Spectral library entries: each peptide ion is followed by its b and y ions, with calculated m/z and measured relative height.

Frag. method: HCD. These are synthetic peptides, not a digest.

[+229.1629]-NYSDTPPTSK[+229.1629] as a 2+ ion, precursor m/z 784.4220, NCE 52
344.213,999 <b1+>
376.276,230 <y1+>
463.308,230 <y2+>
507.276,210 <b2+>
564.355,100 <y3+>
594.308,150 <b3+>
661.408,220 <y4+>
709.335,480 <b4+>
758.461,120 <y5+>
810.383,20 <b5+>

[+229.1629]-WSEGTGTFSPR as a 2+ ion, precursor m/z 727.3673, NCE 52
175.119,999 <y1+>
272.172,660 <y2+>
359.204,135 <y3+>
416.250,593 <b1+>
503.282,406 <b2+>
506.272,68 <y4+>
607.320,34 <y5+>
632.324,305 <b3+>
664.341,51 <y6+>
689.346,203 <b4+>
790.393,119 <b5+>
822.410,34 <y8+>
847.415,152 <b6+>
948.462,17 <b7+>

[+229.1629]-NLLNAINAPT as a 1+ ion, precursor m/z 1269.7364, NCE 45
217.118,40 <y2+>
344.213,999 <b1+>
457.297,430 <b2+>
570.381,190 <b3+>
684.424,200 <b4+>
755.461,30 <b5+>

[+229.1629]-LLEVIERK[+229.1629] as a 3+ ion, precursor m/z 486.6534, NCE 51
266.692,40 <y2++>
331.213,10 <y3++>
343.254,729 <b1+>
376.276,330 <y1+>
437.290,20 <y5++>
456.338,549 <b2+>
532.377,20 <y2+>
585.381,999 <b3+>
684.449,170 <b4+>
774.503,20 <y4+>
797.533,20 <b5+>
873.572,20 <y5+>
1002.615,20 <y6+>
1115.699,10 <y7+>

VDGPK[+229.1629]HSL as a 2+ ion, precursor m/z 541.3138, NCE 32
110.071,60 <imm. H>
215.103,40 <b2+>
219.134,50 <y2+>
356.193,130 <y3+>
405.755,90 <y5++>
432.250,300 <b6++>
434.266,999 <y6++>
475.766,280 <b7++>
491.780,310 <y7++>
726.435,80 <b5+>

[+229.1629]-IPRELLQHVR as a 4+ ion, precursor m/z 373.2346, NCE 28
175.119,289 <y1+>
206.127,422 <y3++>
274.187,688 <y2+>
298.708,89 <b3++>
326.698,44 <y5++>
343.254,155 <b1+>
363.229,511 <b4++>
383.240,44 <y6++>
411.246,888 <y3+>
419.771,999 <b5++>
447.761,22 <y7++>
476.313,955 <b6++>
539.305,133 <y4+>
540.342,710 <b7++>
574.338,111 <y9++>
608.872,44 <b8++>

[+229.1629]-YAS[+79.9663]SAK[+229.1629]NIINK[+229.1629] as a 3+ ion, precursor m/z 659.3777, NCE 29
376.276,260 <y1+>
393.234,240 <b1+>
464.271,160 <b2+>
490.319,420 <y2+>
573.802,310 <b6++>
594.397,260 <y6++>
603.403,539 <y3+>
629.916,210 <y7++>
630.823,350 <b7++>
673.432,999 <y8++>
687.365,300 <b8++>
716.487,160 <y4+>
756.931,60 <y9++>
792.450,40 <y10++>
830.530,230 <y5+>

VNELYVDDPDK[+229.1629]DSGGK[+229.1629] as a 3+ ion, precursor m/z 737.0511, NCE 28
214.119,220 <b2+>
343.161,490 <b3+>
376.276,20 <y1+>
433.297,20 <y2+>
456.245,150 <b4+>
490.319,50 <y3+>
525.321,170 <y6++>
577.351,90 <y4+>
582.835,20 <y7++>
619.309,90 <b5+>
631.361,999 <y8++>
688.875,370 <y9++>
692.378,50 <y5+>
718.377,40 <b6+>
746.388,779 <y10++>
795.922,809 <y11++>
833.404,10 <b7+>
877.454,919 <y12++>
933.996,200 <y13++>
998.517,100 <y14++>

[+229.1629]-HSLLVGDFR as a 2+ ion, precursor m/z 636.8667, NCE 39
175.119,140 <y1+>
322.187,999 <y2+>
340.718,20 <b4++>
367.229,150 <b1+>
454.261,110 <b2+>
476.277,10 <b7++>
494.236,10 <y4+>
567.345,150 <b3+>
593.304,20 <y5+>
680.429,150 <b4+>
706.388,20 <y6+>
779.498,50 <b5+>
819.472,20 <y7+>
836.519,20 <b6+>
906.504,80 <y8+>
951.546,160 <b7+>

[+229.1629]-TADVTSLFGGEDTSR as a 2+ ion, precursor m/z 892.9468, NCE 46
175.119,480 <y1+>
262.151,130 <y2+>
331.218,260 <b1+>
361.159,10 <y7++>
363.199,490 <y3+>
402.255,140 <b2+>
478.226,90 <y4+>
517.282,999 <b3+>
607.268,20 <y5+>
616.350,190 <b4+>
664.290,20 <y6+>
717.398,140 <b5+>
721.311,50 <y7+>
804.430,160 <b6+>
868.380,40 <y8+>
917.514,30 <b7+>
981.464,20 <y9+>
1068.496,30 <y10+>
1169.543,20 <y11+>
1268.612,40 <y12+>

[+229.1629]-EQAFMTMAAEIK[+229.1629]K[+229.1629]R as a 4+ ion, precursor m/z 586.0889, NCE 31
175.119,619 <y1+>
334.911,180 <y4+++>
359.213,110 <b1+>
425.283,80 <y7+++>
468.964,170 <y8+++>
487.271,460 <b2+>
501.863,130 <y4++>
502.646,420 <y9+++>
546.326,230 <y10+++>
558.308,979 <b3+>
595.349,140 <y11+++>
601.903,589 <y6++>
637.421,999 <y7++>
702.942,569 <y8++>
705.377,809 <b4+>
723.079,110 <b13+++>
753.466,929 <y9++>
818.986,320 <y10++>
836.417,200 <b5+>
892.520,80 <y11++>
937.465,100 <b6+>